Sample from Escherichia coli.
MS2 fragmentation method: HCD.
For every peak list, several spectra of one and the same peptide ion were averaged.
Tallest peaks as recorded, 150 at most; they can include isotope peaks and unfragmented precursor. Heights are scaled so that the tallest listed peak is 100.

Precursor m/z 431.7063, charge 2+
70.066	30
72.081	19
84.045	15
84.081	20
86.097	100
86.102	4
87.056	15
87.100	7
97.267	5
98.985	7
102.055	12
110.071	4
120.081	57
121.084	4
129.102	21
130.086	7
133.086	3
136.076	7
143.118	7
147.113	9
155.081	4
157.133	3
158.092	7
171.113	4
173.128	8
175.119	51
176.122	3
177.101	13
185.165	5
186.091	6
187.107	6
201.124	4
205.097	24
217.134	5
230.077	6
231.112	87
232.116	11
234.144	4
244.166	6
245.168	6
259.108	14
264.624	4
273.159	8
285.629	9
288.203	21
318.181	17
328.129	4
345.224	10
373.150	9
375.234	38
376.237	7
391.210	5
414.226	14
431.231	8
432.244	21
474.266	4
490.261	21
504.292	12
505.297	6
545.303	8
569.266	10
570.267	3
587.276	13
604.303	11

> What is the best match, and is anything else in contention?
Q[Gln->pyro-Glu]FNDSLR
Chance of being right: 0.99
Also possible: none close

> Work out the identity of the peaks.
a(1) (84.045), Imm-L/I (86.097), Imm-N (87.056), Imm-L/I isotope (87.100), Imm-F (120.081), Imm-F isotope (121.084), y(1)-17 (158.092), int SL-28 (173.128), y(1) (175.119), y(1) isotope (176.122), int SL (201.124), int ND (230.077), a(2) (231.112), a(2) isotope (232.116), b(2) (259.108), y(2) (288.203), b(3) (373.150), y(3) (375.234), y(3) isotope (376.237), y(4) (490.261), y(5)-17 (587.276), y(5) (604.303)

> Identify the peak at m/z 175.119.
Assignment for m/z 175.119: y(1), i.e. the last residue (R), charge 1+.